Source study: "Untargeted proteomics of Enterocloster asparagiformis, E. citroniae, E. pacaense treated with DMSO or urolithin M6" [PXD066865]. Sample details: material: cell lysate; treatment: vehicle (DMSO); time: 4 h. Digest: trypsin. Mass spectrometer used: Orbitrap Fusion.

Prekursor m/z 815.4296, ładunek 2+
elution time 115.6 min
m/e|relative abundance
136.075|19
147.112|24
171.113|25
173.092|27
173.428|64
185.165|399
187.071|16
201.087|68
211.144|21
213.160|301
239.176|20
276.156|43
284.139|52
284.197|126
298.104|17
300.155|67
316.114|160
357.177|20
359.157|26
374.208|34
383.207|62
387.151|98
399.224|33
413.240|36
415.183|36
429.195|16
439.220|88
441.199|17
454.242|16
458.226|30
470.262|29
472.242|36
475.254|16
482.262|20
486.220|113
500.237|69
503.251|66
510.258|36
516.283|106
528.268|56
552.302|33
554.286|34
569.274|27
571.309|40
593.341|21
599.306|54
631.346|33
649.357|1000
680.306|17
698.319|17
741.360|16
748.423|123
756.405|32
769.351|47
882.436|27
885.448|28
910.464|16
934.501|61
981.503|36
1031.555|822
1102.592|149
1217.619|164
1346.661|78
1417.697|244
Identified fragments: 136.08 (imm Y); 147.11 (y1); 171.11 (internal VA); 173.09 (internal AE-CO); 185.17 (a2); 187.07 (internal DA); 201.09 (internal AE); 211.14 (internal PL); 213.16 (b2); 276.16 (y2); 284.14 (internal PW); 284.20 (b3); 298.10 (internal AED-H2O); 300.16 (internal VAE); 316.11 (internal AED); 374.21 (internal PLY); 383.21 (internal PWV); 387.15 (internal AEDA); 413.24 (b4); 415.18 (internal VAED); 439.22 (y3); 454.24 (internal APWV); 503.25 (internal PLYE); 510.26 (b5-H2O); 516.28 (y8²⁺); 528.27 (b5); 552.30 (y4); 571.31 (a6); 593.34 (internal PWVPL); 599.31 (b6); 631.35 (y5-H2O); 649.36 (y5); 748.42 (y6); 756.41 (internal PWVPLY); 882.44 (b8); 934.50 (y7); 981.50 (b9); 1031.56 (y8); 1102.59 (y9); 1217.62 (y10); 1346.66 (y11); 1417.70 (y12)
Possible identities:
* IVAEDAPWVPLYEK (confidence 0.99)
Modified residues: none
Elemental formula: C78H116N16O22
Mass error: -0.2 ppm
Matched intensity: 87%
Bonds covered: 12 of 13
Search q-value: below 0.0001
Protein match: ABC transporter, substrate-binding protein, family 5 (CLOSTASPAR_00787, C0CUY6)
Protein's organism: [Clostridium] asparagiforme
Measured neutral mass: 1628.845 Da
Order not fixed by the main ion series: I1-V2